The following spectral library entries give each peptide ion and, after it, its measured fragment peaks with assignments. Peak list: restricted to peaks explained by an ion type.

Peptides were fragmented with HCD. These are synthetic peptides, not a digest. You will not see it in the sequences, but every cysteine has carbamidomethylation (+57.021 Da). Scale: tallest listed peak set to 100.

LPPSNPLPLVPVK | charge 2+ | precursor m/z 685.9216
```text
129.102 2 y1-H2O
130.086 2 y1-NH3
147.112 8 y1
169.133 3 int. VP-CO
183.149 26 a2
185.091 1 int. PS
197.128 4 int. VP
211.143 18 b2
246.179 2 y2
281.124 2 int. PSN-H2O
282.144 3 int. PPS
299.134 3 int. PSN
308.197 2 b3
310.211 4 int. PLV
325.224 2 y3-H2O
343.233 40 y3
395.226 1 b4
396.186 7 int. PPSN
421.279 2 int. PLPL
442.300 3 y4
481.276 4 a5
491.260 2 b5-H2O
492.248 2 b5-NH3
509.270 9 b5
520.347 8 int. PLPLV
578.329 1 a6
580.853 8 y11++
606.320 5 b6
620.376 2 y12-H2O++
629.380 100 y12++
652.437 16 y6
691.412 1 a7
719.405 4 b7
765.528 1 y7
816.459 5 b8
862.573 16 y8
929.551 1 b9
976.617 5 y9
1028.610 5 b10
1063.650 5 y10
1142.686 1 y11-H2O
1160.699 46 y11
1257.744 1 y12
```
Match probability: 0.99

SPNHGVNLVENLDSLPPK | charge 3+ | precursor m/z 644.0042
```text
110.071 2 imm. H
129.102 4 y1-H2O
130.086 2 y1-NH3
147.112 7 y1
200.138 5 int. NL-CO
201.122 3 int. SL
226.082 3 int. EN-H2O
226.154 4 y2-H2O
228.133 4 int. NL
229.116 3 int. VE
244.092 3 int. EN
244.165 25 y2
323.207 6 y3-H2O
341.217 100 y3
343.161 2 int. VEN
344.659 2 b7-H2O++
345.153 3 b7-NH3++
353.666 5 b7++
401.697 3 b8-NH3++
408.197 7 a4
410.208 8 b8++
436.192 5 b4
454.300 2 y4
493.215 3 b5
505.248 2 int. PNHGV
541.332 4 y5
564.289 3 a6
592.281 8 b6
619.295 4 int. PNHGVN
656.359 8 y6
678.329 2 a7
688.316 2 b7-H2O
689.299 3 b7-NH3
706.323 28 b7
769.450 3 y7
791.415 5 a8
801.402 3 b8-H2O
802.385 5 b8-NH3
819.408 24 b8
883.485 5 y8
918.473 6 b9
1012.525 8 y9
1047.512 3 b10
```
Match probability: 0.99

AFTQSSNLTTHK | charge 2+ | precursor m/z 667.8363
```text
120.080 10 imm. F
130.086 2 y1-NH3
147.112 7 y1
191.117 47 a2
219.112 36 b2
230.112 24 int. TQ
249.122 2 int. FT
266.161 3 y2-H2O
284.171 11 y2
302.149 6 b3-H2O
317.145 3 int. TQS
320.158 16 b3
385.218 11 y3
430.209 9 b4-H2O
448.216 4 b4
486.266 16 y4
499.252 9 y9-H2O++
499.749 15 y9-NH3++
508.261 15 y9++
517.242 3 b5-H2O
535.247 6 b5
549.778 36 y10-H2O++
558.784 100 y10++
599.344 5 y5
623.314 7 y11-H2O++
632.318 19 y11++
658.831 82 parent-H2O++
713.393 12 y6
800.423 32 y7
849.400 5 b8
869.433 4 y8-H2O
870.423 3 y8-NH3
887.454 80 y8
998.488 12 y9-NH3
1015.514 29 y9
1098.553 4 y10-H2O
1099.542 4 y10-NH3
1116.557 40 y10
1188.553 4 b11
```
Match probability: 0.99

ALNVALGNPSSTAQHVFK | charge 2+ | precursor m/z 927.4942
```text
110.071 10 imm. H
129.102 20 y1-H2O
130.086 9 y1-NH3
147.112 17 y1
157.133 35 a2
185.128 42 b2
285.154 33 int. NVA
294.180 19 y2
299.170 100 b3
356.194 20 int. ALGN
365.193 8 int. QHV
441.284 8 a5
444.206 14 int. PSSTA
452.246 16 b5-NH3
469.277 19 b5
530.308 29 y4
572.268 11 int. PSSTAQ
641.334 8 y5-NH3
917.479 9 y8
1101.565 63 y10
1272.627 30 y12
1456.752 17 y14
```
Match probability: 0.99